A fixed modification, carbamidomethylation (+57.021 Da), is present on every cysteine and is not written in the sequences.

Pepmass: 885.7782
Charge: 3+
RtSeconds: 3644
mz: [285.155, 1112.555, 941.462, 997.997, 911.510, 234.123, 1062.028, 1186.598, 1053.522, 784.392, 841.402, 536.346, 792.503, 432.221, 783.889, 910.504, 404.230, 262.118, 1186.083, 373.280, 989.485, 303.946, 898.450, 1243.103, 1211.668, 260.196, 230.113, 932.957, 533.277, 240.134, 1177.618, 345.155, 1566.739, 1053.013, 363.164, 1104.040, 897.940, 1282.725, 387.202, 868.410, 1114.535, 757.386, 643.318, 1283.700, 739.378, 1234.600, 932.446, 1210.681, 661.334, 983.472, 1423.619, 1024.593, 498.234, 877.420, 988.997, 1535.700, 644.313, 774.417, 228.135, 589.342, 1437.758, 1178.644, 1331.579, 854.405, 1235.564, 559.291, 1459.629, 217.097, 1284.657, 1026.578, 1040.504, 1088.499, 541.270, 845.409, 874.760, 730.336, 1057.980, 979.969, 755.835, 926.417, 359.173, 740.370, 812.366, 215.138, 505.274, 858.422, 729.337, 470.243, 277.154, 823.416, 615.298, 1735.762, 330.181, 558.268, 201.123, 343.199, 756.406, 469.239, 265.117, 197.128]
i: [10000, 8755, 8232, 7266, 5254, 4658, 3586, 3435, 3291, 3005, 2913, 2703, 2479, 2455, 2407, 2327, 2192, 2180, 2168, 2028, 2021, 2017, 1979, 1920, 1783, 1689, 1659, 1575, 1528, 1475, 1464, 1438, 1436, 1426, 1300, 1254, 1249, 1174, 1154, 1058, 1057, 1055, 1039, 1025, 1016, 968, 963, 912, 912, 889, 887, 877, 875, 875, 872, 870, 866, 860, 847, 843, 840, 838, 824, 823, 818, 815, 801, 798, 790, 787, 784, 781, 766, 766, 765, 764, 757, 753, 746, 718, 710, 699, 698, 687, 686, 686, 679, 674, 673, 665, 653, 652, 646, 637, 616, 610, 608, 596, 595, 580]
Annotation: y2 260.196, y3 373.280, y4 536.346, y7 792.503, y10²⁺ 589.342, y13 1566.739, y13²⁺ 783.889, y14²⁺ 841.402, y15²⁺ 897.940, y16²⁺ 941.462, y17²⁺ 997.997, y18²⁺ 1062.028, y19²⁺ 1112.555, y20²⁺ 1186.083, y21²⁺ 1243.103, b3 285.155, b4 432.221, b5 533.277, b6 661.334, b7 774.417, y16-H2O²⁺ 932.446, y16-NH3²⁺ 932.957, y17-H2O²⁺ 988.997, y17-NH3²⁺ 989.485, y18-H2O²⁺ 1053.013, y18-NH3²⁺ 1053.522, y19-NH3²⁺ 1104.040, y21-NH3²⁺ 1234.600, b6-H2O 643.318, b6-NH3 644.313, b7-H2O 756.406, b7-NH3 757.386, a4 404.230, a5 505.274, int(LS) 201.123, int(IN) 228.135, int(TQ) 230.113, int(NF-CO) 234.123, int(NF) 262.118, int(YI) 277.154, int(TQL) 343.199, int(NFT-H2O) 345.155, int(NFT) 363.164, y13²⁺ 13C 784.392, y15²⁺ 13C 898.450
Proposed peptide: GINFTQLSIDNCDRNDAGKYILK
Posterior probability: 0.99
Could also be: none
Mods: only the fixed ones
Formula: C114H183N33O38S
Mass error: +0.2 ppm
Share of listed intensity explained: 65%
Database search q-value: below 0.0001
From protein: Titin (Ttn, A2ASS6)
Stretches of unproven order: G1-I2, N11-D13, R14-D16, A17-K19, L22-K23

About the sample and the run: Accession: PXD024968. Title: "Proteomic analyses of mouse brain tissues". The sample comes from Mus musculus. Proteolysis was carried out with trypsin. Run on Q Exactive HF, fragmented with HCD.